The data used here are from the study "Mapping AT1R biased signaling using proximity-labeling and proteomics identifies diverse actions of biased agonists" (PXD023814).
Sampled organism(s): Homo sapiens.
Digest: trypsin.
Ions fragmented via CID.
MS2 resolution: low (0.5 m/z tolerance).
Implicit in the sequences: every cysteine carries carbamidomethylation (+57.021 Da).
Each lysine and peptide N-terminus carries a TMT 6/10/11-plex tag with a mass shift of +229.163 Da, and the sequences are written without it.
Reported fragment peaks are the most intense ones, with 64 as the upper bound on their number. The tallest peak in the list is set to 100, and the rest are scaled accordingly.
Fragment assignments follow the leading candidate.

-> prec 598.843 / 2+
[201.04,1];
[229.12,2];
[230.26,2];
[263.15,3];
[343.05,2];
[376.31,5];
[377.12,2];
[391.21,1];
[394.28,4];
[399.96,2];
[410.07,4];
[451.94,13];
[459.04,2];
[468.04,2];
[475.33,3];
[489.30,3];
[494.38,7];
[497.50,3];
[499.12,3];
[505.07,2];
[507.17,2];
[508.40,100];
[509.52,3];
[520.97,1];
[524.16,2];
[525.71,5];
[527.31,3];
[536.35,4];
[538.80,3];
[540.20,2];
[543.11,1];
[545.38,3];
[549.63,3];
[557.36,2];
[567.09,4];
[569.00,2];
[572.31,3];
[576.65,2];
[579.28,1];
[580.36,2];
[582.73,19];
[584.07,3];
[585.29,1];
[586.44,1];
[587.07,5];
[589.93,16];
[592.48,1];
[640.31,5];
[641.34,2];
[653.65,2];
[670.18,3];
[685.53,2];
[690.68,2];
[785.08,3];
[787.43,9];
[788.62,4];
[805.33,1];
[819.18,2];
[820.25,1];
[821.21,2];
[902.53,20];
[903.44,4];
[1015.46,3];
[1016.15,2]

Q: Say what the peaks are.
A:
b3	527.31
prec-H2O(2+)	589.93
b4	640.31
b4 iso1	641.34
y5	670.18
b5	787.43
b5 iso1	788.62
b6	902.53
b6 iso1	903.44
b7	1015.46

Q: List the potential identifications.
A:
* TPVLFDIY, near certain

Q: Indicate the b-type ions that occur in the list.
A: b3, b4, b5, b6 and b7.

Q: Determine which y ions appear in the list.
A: y5.

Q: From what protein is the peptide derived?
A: Annexin A11 (ANXA11, P50995), residues 272 to 279.

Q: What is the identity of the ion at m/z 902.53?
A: The peak at m/z 902.53 comes from b6, that is, the first 6 residues (TPVLFD), charge 1+.